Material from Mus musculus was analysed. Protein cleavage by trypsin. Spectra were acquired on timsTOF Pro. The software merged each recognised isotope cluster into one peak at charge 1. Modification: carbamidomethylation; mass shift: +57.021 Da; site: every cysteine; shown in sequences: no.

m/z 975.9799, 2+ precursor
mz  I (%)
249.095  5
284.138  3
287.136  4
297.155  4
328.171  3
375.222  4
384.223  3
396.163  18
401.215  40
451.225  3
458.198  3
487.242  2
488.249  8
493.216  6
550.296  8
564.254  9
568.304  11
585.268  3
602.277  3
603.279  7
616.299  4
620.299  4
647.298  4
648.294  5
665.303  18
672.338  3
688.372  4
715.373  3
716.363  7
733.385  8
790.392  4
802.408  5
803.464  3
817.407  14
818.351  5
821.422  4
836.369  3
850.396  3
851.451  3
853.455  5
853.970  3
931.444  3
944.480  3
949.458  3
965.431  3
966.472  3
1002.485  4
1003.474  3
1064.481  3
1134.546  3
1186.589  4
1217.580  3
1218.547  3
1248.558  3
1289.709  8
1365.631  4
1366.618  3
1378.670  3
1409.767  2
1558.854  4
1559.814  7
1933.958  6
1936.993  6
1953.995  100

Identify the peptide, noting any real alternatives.
GALSASVFSEGQTLDSPWV, probability 0.99

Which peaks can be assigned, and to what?
401.215 = y_3; 817.407 = y_7; 568.304 = b_7-H2O; 733.385 = b_8; 488.249 = y_4; 603.279 = y_5; 716.363 = y_6; 802.408 = b_9-H2O; 287.136 = internal-GQT; 1365.631 = y_12; 1002.485 = y_9; 715.373 = b_8-H2O; 949.458 = b_10; 1217.580 = b_13-H2O; 585.268 = y_5-H2O; 1134.546 = b_12; 1218.547 = y_11; 931.444 = b_10-H2O; 487.242 = b_6

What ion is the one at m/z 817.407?
That peak, m/z 817.407, is y_7: the last 7 residues (TLDSPWV), charge 1+.

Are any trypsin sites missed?
No site was missed.